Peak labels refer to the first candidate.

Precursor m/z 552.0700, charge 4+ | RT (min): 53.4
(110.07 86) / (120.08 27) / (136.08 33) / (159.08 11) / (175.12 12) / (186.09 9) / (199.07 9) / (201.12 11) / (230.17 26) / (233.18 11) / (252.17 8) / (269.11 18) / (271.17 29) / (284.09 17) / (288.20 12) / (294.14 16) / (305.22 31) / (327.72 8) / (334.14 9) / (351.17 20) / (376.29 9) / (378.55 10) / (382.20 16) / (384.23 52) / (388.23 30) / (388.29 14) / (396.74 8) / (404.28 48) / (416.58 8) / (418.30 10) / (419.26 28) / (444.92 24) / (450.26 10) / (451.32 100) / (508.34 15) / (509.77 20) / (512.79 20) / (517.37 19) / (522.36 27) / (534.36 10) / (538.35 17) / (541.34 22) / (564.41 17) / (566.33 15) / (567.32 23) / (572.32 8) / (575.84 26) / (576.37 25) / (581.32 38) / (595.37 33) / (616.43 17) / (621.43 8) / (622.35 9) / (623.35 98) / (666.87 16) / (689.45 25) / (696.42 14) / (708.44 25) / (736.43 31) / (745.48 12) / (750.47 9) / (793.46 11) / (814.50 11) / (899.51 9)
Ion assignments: 110.07 = immonium H, 271.17 = b2++, 305.22 = whole tag, 327.72 = b3++, 376.29 = a1, 384.23 = b4-H2O++, 404.28 = b1, 450.26 = b5++, 451.32 = y1, 538.35 = y2, 541.34 = b2, 595.37 = y3, 696.42 = y4, 899.51 = b5
Putative IDs:
* (tmtpro)-VHLMNPM(ox)VPGLTGSK(tmtpro)	high, 90%
Modified residues: a TMTpro tag on the N-terminus, oxidation on M7 and a TMTpro tag on K15
Formula: C85[13C]14H167N21[15N]4O26S2
Theoretical neutral mass: 2204.2307 Da
Explained intensity: 34%
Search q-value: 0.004
Source protein: Tyrosine--tRNA ligase, cytoplasmic (YARS1, P54577)
Organism: Homo sapiens

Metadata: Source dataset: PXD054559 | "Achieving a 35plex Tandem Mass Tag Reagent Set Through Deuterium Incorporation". Derived from Homo sapiens. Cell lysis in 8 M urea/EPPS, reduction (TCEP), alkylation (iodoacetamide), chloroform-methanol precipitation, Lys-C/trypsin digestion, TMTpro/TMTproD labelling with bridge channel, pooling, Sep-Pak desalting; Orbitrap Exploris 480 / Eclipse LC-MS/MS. Experimental condition: material: cells. The digesting enzyme was trypsin. For these spectra the fragmentation method was HCD.